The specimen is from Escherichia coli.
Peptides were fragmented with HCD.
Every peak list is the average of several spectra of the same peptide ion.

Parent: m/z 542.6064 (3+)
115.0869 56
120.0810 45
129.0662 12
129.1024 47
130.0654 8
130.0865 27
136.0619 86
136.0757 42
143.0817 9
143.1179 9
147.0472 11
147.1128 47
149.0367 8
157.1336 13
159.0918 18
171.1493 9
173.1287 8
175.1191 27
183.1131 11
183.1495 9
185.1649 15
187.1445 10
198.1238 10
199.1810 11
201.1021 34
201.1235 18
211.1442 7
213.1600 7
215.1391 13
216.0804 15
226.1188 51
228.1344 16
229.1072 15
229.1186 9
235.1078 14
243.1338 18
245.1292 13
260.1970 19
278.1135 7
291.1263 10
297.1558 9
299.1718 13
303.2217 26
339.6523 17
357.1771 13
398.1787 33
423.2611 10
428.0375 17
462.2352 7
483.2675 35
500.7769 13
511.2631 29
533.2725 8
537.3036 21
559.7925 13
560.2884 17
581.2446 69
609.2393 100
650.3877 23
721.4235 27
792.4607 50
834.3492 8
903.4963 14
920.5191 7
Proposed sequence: DRS(ph)GLPQAALNYIK
Estimated confidence: 99%
Lower-ranked matches: none in contention
Elemental formula: C68H113N20O24P
Bond coverage: 9 of 13
Protein: Adenylosuccinate synthetase (purA, P0A7D4)
Protein's organism: Escherichia coli
Stretches of unproven order: D1-L5
Assignments: y1-H2O+ at 129.10, y1-NH3+ at 130.09, Y immonium at 136.08, y1+ at 147.11, y2+ at 260.20, internal PQA at 297.16, internal ALN at 299.17, b4-H3PO4+ at 398.18, y3+ at 423.26, internal ALNY at 462.24, y9-NH3++ at 500.78, b5-H3PO4+ at 511.26, y4+ at 537.30, a5+ at 581.24, b5+ at 609.24, y5+ at 650.39, y6+ at 721.42, y7+ at 792.46, b7+ at 834.35, y8-NH3+ at 903.50, y8+ at 920.52